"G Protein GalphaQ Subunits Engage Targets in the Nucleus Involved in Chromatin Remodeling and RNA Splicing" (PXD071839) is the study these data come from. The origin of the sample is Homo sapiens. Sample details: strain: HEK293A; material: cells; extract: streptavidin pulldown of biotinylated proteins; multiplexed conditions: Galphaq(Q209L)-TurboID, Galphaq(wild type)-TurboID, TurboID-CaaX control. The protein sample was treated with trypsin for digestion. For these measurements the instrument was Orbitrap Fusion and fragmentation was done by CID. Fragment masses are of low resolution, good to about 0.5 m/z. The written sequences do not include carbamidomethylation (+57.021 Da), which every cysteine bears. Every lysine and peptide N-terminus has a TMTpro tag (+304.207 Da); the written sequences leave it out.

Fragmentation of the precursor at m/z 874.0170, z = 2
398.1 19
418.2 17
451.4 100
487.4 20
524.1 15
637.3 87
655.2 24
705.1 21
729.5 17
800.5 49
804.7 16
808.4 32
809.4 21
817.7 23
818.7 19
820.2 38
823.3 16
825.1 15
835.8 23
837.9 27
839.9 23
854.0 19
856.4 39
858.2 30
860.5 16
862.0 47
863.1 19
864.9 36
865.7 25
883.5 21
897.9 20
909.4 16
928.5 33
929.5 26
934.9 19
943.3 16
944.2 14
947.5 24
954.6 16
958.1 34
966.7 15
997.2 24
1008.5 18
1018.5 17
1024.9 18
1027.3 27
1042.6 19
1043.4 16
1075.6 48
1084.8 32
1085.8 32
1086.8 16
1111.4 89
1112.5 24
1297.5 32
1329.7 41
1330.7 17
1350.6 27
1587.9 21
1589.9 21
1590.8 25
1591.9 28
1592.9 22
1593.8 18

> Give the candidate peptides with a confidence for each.
ISSLLAELEAIQR, probability 0.98

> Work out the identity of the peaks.
- 398.1: y3-18
- 418.2: b1
- 487.4: y4 or b2-18
- 729.5: y6
- 800.5: b5-18
- 858.2: y7
- 864.9: prec-18^2+
- 1018.5: b7
- 1042.6: y9
- 1329.7: y12
- 1330.7: y12 M+1

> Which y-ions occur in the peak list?
y6, y7, y9 and y12.

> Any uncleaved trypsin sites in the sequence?
It has none.